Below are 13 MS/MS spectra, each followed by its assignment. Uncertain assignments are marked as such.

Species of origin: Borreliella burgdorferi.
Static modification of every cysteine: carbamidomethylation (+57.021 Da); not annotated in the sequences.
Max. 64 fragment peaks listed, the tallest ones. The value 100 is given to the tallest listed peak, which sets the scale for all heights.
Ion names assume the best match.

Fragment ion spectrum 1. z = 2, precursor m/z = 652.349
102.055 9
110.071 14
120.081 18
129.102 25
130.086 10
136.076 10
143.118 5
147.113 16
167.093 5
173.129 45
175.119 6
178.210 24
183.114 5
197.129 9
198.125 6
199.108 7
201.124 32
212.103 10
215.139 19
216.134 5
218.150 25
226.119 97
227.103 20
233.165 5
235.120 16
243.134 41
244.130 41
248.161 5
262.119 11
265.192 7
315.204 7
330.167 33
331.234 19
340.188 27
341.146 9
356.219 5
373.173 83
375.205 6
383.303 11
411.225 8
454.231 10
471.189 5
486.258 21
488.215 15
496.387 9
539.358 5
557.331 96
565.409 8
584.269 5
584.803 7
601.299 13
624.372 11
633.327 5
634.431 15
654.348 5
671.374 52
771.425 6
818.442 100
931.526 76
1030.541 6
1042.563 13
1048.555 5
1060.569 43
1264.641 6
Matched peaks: 147.113 y1, 218.150 y2, 331.234 y3, 557.331 y5, 671.374 y6, 818.442 y7, 931.526 y8, 1060.569 y9, 243.134 b2, 129.102 y1-H2O, 130.086 y1-NH3, 201.124 y2-NH3, 654.348 y6-NH3, 1042.563 y9-H2O, 102.055 a1, 215.139 a2, 199.108 PE-CO internal, 212.103 NP internal, 227.103 PE internal, 262.119 FN internal, 340.188 PEI internal, 341.146 NPE internal, 356.219 LEL internal, 375.205 LFN internal, 411.225 PEIA internal, 454.231 NPEI internal, 488.215 FNPE internal, 120.081 imm. F
Candidates: {"[Acetyl]-SLELFNPEIAK picked at isotope +1": "90%"}
Bonds covered: 8 of 10 | Precursor neutral mass: 1302.683 Da (M+1 peak) | Order taken from the database: S1-L2, P7-E8

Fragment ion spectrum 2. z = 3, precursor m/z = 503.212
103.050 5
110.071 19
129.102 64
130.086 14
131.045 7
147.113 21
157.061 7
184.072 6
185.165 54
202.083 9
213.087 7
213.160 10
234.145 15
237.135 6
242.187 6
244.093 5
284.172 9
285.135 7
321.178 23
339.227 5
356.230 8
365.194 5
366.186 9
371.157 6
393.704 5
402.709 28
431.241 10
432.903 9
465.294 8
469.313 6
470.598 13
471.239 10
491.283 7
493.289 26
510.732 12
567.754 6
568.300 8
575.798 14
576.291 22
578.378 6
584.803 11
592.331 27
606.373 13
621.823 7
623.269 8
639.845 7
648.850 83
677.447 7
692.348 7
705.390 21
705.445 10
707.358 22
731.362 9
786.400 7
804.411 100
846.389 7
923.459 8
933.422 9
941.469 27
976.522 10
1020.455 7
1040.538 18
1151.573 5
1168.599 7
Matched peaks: 147.113 y1, 284.172 y2, 431.241 y3, 568.300 y4, 731.362 y5, 366.186 y5²⁺, 846.389 y6, 933.422 y7, 1020.455 y8, 510.732 y8²⁺, 567.754 y9²⁺, 244.093 b2, 129.102 y1-H2O, 130.086 y1-NH3, 623.269 y10-H2O²⁺, 110.071 imm. H
Candidates: {"[Acetyl]-SNENSSDYHFHK picked at isotope +1": "95%"}
Bonds covered: 10 of 11 | Precursor neutral mass: 1506.614 Da (M+1 peak) | Order taken from the database: S1-N2

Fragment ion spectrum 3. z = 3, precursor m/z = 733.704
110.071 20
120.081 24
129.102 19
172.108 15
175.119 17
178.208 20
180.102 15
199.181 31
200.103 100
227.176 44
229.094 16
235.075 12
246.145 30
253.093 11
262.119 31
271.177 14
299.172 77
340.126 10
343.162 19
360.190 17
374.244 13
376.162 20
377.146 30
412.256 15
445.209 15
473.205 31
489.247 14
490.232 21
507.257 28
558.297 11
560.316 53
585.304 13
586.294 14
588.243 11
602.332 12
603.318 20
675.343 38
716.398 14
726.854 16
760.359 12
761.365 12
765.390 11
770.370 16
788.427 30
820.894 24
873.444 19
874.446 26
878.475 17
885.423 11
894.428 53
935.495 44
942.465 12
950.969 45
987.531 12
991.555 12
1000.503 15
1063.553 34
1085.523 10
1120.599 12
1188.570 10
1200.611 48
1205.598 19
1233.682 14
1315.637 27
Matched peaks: 175.119 y1, 560.316 y5, 675.343 y6, 788.427 y7, 935.495 y8, 1063.553 y9, 1200.611 y10, 1315.637 y11, 726.854 y12²⁺, 770.370 y13²⁺, 820.894 y14²⁺, 894.428 y15²⁺, 950.969 y16²⁺, 1000.503 y17²⁺, 761.365 y13-H2O²⁺, 885.423 y15-H2O²⁺, 942.465 y16-NH3²⁺, 340.126 SHD internal, 110.071 imm. H, 120.081 imm. F
Candidates: {"[Acetyl]-GVVLFTSHDHQFIDTVANR picked at isotope +1": "99%"}
Bonds covered: 14 of 18 | Precursor neutral mass: 2198.090 Da (M+1 peak) | Order taken from the database: G1-V2, T15-N18

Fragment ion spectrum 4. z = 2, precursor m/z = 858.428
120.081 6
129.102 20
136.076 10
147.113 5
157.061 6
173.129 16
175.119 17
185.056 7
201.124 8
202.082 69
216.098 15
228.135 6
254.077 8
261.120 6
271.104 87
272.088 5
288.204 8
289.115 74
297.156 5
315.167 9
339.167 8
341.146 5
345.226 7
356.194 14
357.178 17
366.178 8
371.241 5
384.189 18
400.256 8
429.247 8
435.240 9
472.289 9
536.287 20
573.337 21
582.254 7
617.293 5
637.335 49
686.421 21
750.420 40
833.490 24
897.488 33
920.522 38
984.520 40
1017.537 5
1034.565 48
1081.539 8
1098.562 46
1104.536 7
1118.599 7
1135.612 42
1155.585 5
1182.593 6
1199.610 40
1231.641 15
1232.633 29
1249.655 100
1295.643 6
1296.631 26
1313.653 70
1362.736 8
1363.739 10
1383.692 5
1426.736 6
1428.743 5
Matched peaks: 175.119 y1, 288.204 y2, 435.240 y3, 536.287 y4, 637.335 y5, 750.420 y6, 897.488 y7, 984.520 y8, 1098.562 y9, 1199.610 y10, 1313.653 y11, 1426.736 y12, 202.082 b2, 289.115 b3, 617.293 b6, 371.241 y3-CH4SO, 472.289 y4-CH4SO, 573.337 y5-CH4SO, 686.421 y6-CH4SO, 833.490 y7-CH4SO, 920.522 y8-CH4SO, 1034.565 y9-CH4SO, 1081.539 y9-NH3, 1135.612 y10-CH4SO, 1182.593 y10-NH3, 1249.655 y11-CH4SO, 1295.643 y11-H2O, 1296.631 y11-NH3, 1362.736 y12-CH4SO, 185.056 b2-NH3, 271.104 b3-H2O, 272.088 b3-NH3, 384.189 b4-H2O, 261.120 a3, 173.129 SI-CO internal, 201.124 SI internal, 216.098 NT internal, 228.135 IN internal, 297.156 NSI-H2O internal, 315.167 NSI internal, 120.081 imm. F, 1363.739 y12-CH4SO iso1
Candidates: {"SNSINTNSFLTTM[Oxidation]IR picked at isotope +1": "99%"}
Bonds covered: 13 of 14 | Precursor neutral mass: 1714.841 Da (M+1 peak) | Order taken from the database: S1-N2

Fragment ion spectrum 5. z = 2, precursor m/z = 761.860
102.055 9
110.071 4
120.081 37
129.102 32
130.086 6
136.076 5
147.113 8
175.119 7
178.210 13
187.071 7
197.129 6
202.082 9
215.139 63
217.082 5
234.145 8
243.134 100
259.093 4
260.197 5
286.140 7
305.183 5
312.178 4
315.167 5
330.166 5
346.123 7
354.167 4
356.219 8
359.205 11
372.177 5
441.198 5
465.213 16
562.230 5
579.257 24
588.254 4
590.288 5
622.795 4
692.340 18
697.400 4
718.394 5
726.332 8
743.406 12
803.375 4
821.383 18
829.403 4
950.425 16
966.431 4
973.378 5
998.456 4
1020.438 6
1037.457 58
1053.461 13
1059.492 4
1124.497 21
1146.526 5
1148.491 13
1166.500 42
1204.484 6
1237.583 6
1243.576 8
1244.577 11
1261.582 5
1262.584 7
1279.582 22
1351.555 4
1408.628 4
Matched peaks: 147.113 y1, 234.145 y2, 305.183 y3, 465.213 y4, 579.257 y5, 692.340 y6, 821.383 y7, 950.425 y8, 1037.457 y9, 1166.500 y10, 1279.582 y11, 1408.628 y12, 243.134 b2, 356.219 b3, 129.102 y1-H2O, 130.086 y1-NH3, 562.230 y5-NH3, 803.375 y7-H2O, 1020.438 y9-NH3, 1148.491 y10-H2O, 1261.582 y11-H2O, 215.139 a2, 217.082 ES internal, 259.093 EE internal, 330.166 IES internal, 346.123 ESE internal, 354.167 EIE-H2O internal, 372.177 EIE internal, 102.055 imm. E, 1262.584 y11-H2O iso1
Candidates: {"LEIESEELNCASK picked at isotope +1": "99%"}
Bonds covered: 12 of 12 | Precursor neutral mass: 1521.705 Da (M+1 peak) | Order taken from the database: none

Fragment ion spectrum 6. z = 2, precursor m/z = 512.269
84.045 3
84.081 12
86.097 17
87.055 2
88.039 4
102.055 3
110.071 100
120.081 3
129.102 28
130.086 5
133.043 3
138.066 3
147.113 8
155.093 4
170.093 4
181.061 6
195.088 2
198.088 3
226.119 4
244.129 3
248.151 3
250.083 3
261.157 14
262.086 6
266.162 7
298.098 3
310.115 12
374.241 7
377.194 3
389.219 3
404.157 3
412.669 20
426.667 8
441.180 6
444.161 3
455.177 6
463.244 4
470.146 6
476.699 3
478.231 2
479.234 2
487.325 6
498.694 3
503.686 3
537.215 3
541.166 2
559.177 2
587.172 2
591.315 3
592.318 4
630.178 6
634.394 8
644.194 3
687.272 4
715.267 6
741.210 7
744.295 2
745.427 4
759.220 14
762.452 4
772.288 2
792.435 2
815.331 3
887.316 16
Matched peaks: 147.113 y1, 261.157 y2, 374.241 y3, 487.325 y4, 634.394 y5, 762.452 y6, 262.086 b2, 537.215 b4, 129.102 y1-H2O, 130.086 y1-NH3, 244.129 y2-NH3, 745.427 y6-NH3, 198.088 b2-CH4SO, 87.055 a1, 389.219 QFL internal, 84.045 imm. Q-NH3, 84.081 imm. K-NH3, 86.097 imm. L/I, 120.081 imm. F
Candidates: {"NM[Oxidation]QFLINK": "99%"}
Bonds covered: 6 of 7 | Precursor neutral mass: 1022.523 Da | Order taken from the database: N1-M2

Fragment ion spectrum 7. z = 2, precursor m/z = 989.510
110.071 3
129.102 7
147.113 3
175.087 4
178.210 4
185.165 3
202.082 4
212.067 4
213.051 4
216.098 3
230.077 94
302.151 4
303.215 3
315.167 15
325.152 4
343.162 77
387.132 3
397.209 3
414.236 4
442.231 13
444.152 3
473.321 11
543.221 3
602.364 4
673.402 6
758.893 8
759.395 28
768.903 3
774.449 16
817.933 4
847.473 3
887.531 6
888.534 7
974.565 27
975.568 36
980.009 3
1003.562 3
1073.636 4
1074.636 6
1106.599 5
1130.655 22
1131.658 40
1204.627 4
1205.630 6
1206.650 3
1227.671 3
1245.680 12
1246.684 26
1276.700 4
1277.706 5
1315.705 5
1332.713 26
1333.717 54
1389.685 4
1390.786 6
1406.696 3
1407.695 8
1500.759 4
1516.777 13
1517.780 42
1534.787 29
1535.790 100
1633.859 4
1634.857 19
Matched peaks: 147.113 y1, 303.215 y2, 473.321 y4, 602.364 y5, 673.402 y6, 774.449 y7, 887.531 y8, 974.565 y9, 1073.636 y10, 1130.655 y11, 1245.680 y12, 1332.713 y13, 1534.787 y14, 1633.859 y15, 230.077 b2, 343.162 b3, 442.231 b4, 129.102 y1-H2O, 1227.671 y12-H2O, 1516.777 y14-H2O, 758.893 y14-H2O²⁺, 212.067 b2-H2O, 213.051 b2-NH3, 325.152 b3-H2O, 202.082 a2, 315.167 a3, 414.236 a4, 302.151 VW[Oxidation] internal, 759.395 y14-H2O²⁺ iso1, 888.534 y8 iso1, 975.568 y9 iso1, 1074.636 y10 iso1, 1131.658 y11 iso1, 1246.684 y12 iso1, 1333.717 y13 iso1, 1517.780 y14-H2O iso1, 1535.790 y14 iso1, 1634.857 y15 iso1
Candidates: {"DNLVW[Oxidation]SDGVSITAEGIRK picked at isotope +2": "99%"}
Bonds covered: 15 of 17 | Precursor neutral mass: 1977.005 Da (M+2 peak) | Order taken from the database: D1-N2, G15-I16

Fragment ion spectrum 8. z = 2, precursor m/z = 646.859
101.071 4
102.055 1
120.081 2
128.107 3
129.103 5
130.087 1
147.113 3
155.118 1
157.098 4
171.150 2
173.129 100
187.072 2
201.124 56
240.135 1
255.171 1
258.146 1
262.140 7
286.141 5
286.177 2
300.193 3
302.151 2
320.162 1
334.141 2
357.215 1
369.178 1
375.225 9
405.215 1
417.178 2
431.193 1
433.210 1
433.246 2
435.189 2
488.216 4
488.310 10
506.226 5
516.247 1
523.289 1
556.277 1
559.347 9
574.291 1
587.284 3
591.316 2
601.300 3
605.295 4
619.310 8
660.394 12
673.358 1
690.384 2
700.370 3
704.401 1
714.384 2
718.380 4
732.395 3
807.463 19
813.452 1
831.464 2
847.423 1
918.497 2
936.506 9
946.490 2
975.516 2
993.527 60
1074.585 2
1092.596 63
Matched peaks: no ion series assigned
Candidates: no confident match
Precursor neutral mass: 1291.703 Da

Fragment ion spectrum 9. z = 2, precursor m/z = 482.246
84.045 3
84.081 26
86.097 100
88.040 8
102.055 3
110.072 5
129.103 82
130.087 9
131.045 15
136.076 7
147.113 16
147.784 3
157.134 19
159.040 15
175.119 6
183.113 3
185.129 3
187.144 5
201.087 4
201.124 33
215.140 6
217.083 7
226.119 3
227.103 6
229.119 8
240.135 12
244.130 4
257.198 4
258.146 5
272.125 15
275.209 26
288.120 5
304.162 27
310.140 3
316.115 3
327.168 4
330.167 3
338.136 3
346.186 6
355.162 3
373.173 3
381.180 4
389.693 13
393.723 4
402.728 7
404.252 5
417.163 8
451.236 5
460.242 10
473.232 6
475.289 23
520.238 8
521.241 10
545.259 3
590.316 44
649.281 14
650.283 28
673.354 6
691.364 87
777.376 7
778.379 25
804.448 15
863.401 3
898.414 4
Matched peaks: 147.113 y1, 275.209 y2, 404.252 y3, 475.289 y4, 590.316 y5, 691.364 y6, 346.186 y6²⁺, 804.448 y7, 402.728 y7²⁺, 129.103 y1-H2O, 130.087 y1-NH3, 257.198 y2-H2O, 673.354 y6-H2O, 393.723 y7-H2O²⁺, 187.144 LT-CO internal, 201.087 AE internal, 215.140 LT internal, 217.083 TD internal, 240.135 EK-H2O internal, 258.146 EK internal, 288.120 TDA internal, 316.115 DAE internal, 330.167 LTD internal, 417.163 TDAE internal, 84.045 imm. E-H2O, 84.081 imm. K-NH3, 86.097 imm. L/I, 88.040 imm. D, 102.055 imm. E
Candidates: {"[Acetyl]-DLTDAEKK picked at isotope +2": "90%"}
Bonds covered: 7 of 7 | Precursor neutral mass: 962.477 Da (M+2 peak) | Order taken from the database: none

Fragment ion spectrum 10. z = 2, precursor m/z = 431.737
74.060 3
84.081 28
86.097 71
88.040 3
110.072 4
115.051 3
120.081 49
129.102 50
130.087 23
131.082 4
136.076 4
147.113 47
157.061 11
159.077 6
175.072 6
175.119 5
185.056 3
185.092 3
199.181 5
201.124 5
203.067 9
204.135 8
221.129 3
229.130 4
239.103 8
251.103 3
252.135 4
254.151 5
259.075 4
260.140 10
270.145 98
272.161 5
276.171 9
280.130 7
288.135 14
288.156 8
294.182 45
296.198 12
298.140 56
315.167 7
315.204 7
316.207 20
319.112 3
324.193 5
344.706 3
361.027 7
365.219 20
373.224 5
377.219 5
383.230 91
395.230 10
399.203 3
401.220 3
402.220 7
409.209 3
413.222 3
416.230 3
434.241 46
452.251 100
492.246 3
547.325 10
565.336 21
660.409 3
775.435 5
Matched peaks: 147.113 y1, 294.182 y2, 270.145 b2, 383.230 b3, 129.102 y1-H2O, 130.087 y1-NH3, 276.171 y2-H2O, 288.156 y5-H2O²⁺, 252.135 b2-H2O, 365.219 b3-H2O, 84.081 imm. K-NH3, 86.097 imm. L/I, 120.081 imm. F
Candidates: {"[Acetyl]-LNLGEFK": "99%"}
Bonds covered: 4 of 6 | Precursor neutral mass: 861.459 Da | Order taken from the database: L1-N2, G4-E5

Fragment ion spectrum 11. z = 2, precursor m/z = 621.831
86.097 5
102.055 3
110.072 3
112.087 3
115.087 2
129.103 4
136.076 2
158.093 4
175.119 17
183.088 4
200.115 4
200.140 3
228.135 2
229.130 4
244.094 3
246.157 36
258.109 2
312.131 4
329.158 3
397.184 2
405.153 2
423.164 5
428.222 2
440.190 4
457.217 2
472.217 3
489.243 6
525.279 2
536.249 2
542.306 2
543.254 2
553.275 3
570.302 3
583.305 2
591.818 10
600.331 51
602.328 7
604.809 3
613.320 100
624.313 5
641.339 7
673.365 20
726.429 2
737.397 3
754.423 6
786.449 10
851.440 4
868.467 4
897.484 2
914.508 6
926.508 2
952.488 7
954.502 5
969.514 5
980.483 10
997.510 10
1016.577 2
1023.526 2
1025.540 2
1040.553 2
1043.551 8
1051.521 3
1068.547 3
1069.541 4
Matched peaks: 175.119 y1, 246.157 y2, 489.243 y4, 602.328 y5, 673.365 y6, 786.449 y7, 457.217 b3, 570.302 b4, 641.339 b5, 754.423 b6, 868.467 b7, 997.510 b8, 1068.547 b9, 158.093 y1-NH3, 229.130 y2-NH3, 472.217 y4-NH3, 897.484 y8-H2O, 440.190 b3-NH3, 553.275 b4-NH3, 624.313 b5-NH3, 737.397 b6-NH3, 851.440 b7-NH3, 980.483 b8-NH3, 1051.521 b9-NH3, 542.306 a4, 726.429 a6, 969.514 a8, 1040.553 a9, 613.320 parent-NH3²⁺, 200.140 IN-CO internal, 228.135 IN internal, 244.094 NE internal, 428.222 AINE internal, 86.097 imm. L/I, 102.055 imm. E, 112.087 imm. R-NH3
Candidates: {"[Acetyl]-REQ[Deamidated]IAINEAR": "90%"}
Bonds covered: 7 of 9 | Precursor neutral mass: 1241.647 Da | Order taken from the database: R1-Q3

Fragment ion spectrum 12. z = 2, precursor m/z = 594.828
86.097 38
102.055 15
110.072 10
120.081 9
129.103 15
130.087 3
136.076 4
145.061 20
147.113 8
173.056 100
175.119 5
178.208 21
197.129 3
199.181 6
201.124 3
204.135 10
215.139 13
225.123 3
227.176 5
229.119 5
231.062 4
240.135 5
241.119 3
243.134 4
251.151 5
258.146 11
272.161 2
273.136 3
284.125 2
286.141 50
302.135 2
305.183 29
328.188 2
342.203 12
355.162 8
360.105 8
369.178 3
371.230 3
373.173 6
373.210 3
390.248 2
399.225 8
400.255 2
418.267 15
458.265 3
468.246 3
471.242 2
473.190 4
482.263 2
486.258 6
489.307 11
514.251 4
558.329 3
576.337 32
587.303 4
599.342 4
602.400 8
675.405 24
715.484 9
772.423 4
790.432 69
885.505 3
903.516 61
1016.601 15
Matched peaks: 147.113 y1, 204.135 y2, 305.183 y3, 418.267 y4, 489.307 y5, 576.337 y6, 675.405 y7, 790.432 y8, 903.516 y9, 1016.601 y10, 129.103 y1-H2O, 130.087 y1-NH3, 400.255 y4-H2O, 558.329 y6-H2O, 772.423 y8-H2O, 885.505 y9-H2O, 197.129 LT-H2O internal, 199.181 IL-CO internal, 201.124 LD-CO internal, 215.139 LT internal, 227.176 IL internal, 229.119 LD internal, 240.135 VSA-H2O internal, 258.146 VSA internal, 272.161 SAL internal, 284.125 DVS-H2O internal, 302.135 DVS internal, 328.188 LDV internal, 342.203 ILD internal, 371.230 VSAL internal, 373.173 DVSA internal, 373.210 SALT internal, 86.097 imm. L/I, 102.055 imm. E
Candidates: {"[Acetyl]-EILDVSALTGK picked at isotope +1": "90%"}
Bonds covered: 10 of 10 | Precursor neutral mass: 1187.641 Da (M+1 peak) | Order taken from the database: none

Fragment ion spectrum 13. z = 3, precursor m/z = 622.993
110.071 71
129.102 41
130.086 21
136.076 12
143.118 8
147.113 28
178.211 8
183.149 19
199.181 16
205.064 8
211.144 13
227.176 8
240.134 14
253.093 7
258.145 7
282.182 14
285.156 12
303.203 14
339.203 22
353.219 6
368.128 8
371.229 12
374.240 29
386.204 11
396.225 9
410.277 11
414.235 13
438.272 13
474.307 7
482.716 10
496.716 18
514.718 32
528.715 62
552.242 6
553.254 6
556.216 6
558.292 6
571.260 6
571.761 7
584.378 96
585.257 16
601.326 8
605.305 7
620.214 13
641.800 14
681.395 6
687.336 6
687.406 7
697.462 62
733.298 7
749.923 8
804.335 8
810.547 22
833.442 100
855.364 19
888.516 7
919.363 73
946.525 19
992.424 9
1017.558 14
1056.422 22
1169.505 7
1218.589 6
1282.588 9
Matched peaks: 147.113 y1, 303.203 y3, 374.240 y4, 584.378 y6, 697.462 y7, 810.547 y8, 474.307 y9²⁺, 681.395 y13²⁺, 749.923 y14²⁺, 205.064 b2, 368.128 b3, 620.214 b5, 733.298 b6, 804.335 b7, 919.363 b8, 1056.422 b9, 528.715 b9²⁺, 1169.505 b10, 585.257 b10²⁺, 1282.588 b11, 641.800 b11²⁺, 129.102 y1-H2O, 130.086 y1-NH3, 556.216 b5-CH4SO, 855.364 b8-CH4SO, 992.424 b9-CH4SO, 1218.589 b11-CH4SO, 601.326 parent-CH4SO³⁺, 183.149 IP-CO internal, 199.181 II-CO internal, 211.144 IP internal, 227.176 II internal, 253.093 HD internal, 282.182 PIA internal, 339.203 PIAG internal, 438.272 PIAGV internal, 110.071 imm. H, 136.076 imm. Y
Candidates: {"M[Oxidation]GYHDIADHIIPIAGVK picked at isotope +1": "99%"}
Bonds covered: 13 of 16 | Precursor neutral mass: 1865.957 Da (M+1 peak) | Order taken from the database: M1-G2, P12-I13, G15-V16